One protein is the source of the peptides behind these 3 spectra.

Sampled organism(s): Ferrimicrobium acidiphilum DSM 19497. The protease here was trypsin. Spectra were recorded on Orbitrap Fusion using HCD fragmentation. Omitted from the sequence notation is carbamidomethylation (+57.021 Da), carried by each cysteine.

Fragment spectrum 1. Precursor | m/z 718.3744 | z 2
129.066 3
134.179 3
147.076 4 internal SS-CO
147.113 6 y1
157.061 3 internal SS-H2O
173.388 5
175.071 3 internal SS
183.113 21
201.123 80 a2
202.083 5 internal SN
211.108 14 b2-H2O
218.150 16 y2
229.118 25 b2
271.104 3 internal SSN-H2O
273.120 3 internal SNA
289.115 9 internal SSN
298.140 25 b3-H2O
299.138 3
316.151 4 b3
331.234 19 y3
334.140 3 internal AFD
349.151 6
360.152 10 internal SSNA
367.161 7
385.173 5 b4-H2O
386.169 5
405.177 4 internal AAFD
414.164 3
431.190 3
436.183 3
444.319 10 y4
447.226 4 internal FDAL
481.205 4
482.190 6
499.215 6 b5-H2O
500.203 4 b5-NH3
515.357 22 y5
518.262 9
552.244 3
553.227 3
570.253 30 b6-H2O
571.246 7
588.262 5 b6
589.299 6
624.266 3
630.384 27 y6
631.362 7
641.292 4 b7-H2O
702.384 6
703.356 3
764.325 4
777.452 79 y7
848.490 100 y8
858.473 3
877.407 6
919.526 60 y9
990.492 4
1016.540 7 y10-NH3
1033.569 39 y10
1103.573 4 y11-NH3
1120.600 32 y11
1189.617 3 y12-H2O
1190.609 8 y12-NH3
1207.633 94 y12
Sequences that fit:
#1 EVSSNAAFDALLAK, probability 0.99

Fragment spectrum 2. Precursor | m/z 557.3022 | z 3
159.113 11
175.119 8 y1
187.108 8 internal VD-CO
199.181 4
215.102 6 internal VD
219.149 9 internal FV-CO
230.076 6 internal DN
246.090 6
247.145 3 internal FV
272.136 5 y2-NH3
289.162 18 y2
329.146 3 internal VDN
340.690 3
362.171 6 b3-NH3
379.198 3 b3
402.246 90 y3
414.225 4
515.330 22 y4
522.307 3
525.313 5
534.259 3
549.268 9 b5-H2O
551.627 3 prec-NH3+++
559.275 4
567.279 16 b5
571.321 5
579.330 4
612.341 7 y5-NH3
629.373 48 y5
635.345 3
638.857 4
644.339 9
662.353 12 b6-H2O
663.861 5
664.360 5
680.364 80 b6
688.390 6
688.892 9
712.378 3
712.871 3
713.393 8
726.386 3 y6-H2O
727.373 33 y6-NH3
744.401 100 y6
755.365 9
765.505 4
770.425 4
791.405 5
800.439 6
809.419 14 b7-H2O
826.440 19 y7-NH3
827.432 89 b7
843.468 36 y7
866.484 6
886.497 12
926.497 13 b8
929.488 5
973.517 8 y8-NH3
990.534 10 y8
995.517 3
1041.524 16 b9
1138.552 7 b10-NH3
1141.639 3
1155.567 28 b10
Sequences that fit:
#1 KSYSTLFVDNILNR, probability 0.99

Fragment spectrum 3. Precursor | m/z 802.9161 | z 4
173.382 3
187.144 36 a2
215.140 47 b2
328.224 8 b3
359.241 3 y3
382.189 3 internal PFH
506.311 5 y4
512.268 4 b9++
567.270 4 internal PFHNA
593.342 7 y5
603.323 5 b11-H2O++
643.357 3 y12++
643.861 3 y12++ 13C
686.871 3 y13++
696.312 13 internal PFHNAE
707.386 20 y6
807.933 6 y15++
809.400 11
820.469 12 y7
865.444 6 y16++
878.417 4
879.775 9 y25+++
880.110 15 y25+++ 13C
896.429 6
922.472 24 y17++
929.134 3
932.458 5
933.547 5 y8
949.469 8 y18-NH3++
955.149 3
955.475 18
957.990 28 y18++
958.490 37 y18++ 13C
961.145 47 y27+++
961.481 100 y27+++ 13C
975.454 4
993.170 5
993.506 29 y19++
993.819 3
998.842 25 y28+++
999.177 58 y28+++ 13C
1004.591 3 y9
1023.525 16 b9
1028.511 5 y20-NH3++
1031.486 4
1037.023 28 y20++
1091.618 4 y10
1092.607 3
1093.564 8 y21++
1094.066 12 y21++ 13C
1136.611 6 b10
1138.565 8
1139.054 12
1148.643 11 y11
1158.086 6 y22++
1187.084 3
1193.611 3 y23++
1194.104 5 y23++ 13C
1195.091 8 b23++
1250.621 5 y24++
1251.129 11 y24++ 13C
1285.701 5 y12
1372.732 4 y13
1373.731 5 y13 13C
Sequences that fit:
#1 TLIPFHNAELSAANDELSHGSALLNSFLAR, probability 0.99

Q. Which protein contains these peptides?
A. Foldase protein PrsA (prsA, A0A0D8FUV8).

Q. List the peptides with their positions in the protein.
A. EVSSNAAFDALLAK (45-58), KSYSTLFVDNILNR (69-82), TLIPFHNAELSAANDELSHGSALLNSFLAR (264-293).

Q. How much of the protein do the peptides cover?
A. 58 of 339 residues; coverage 17%.